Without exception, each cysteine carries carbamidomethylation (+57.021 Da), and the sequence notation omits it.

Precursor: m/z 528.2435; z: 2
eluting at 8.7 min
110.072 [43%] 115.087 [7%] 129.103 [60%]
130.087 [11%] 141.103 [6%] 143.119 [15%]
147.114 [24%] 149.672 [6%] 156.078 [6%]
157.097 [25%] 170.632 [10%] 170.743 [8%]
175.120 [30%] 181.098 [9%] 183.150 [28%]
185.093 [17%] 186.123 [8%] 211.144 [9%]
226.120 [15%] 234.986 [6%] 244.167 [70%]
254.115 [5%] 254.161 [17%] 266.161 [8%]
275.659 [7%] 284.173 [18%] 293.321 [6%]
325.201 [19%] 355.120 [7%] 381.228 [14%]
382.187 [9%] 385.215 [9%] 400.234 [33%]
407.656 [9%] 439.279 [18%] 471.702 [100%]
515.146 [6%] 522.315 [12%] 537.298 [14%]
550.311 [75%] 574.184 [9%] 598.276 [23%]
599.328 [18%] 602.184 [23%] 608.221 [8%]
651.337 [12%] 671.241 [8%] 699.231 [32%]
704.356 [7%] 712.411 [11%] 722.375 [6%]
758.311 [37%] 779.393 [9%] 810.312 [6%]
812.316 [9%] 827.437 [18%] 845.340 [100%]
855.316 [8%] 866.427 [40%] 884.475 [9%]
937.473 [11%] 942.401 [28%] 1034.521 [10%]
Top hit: LPSCGCHPK [99%]
Modified residues: only the fixed ones; Bonds covered: 7 of 8; Species: Homo sapiens; Observed mass: 1054.472 Da; Order taken from the database: G5-C6
Explained peaks: imm. H 110.072 | y1-H2O 129.103 | y1-NH3 130.087 | y1 147.114 | a2 183.150 | b2 211.144 | y2 244.167 | int. GCH 355.120 | y3 381.228 | y8 2+ 471.702 | y5 598.276 | y6 758.311 | b7 812.316 | y7 845.340 | y8 942.401

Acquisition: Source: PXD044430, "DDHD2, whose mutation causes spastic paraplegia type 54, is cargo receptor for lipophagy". Source organism: Homo sapiens. Enzyme: trypsin. Acquisition details: instrument Orbitrap Fusion Lumos, fragmentation HCD.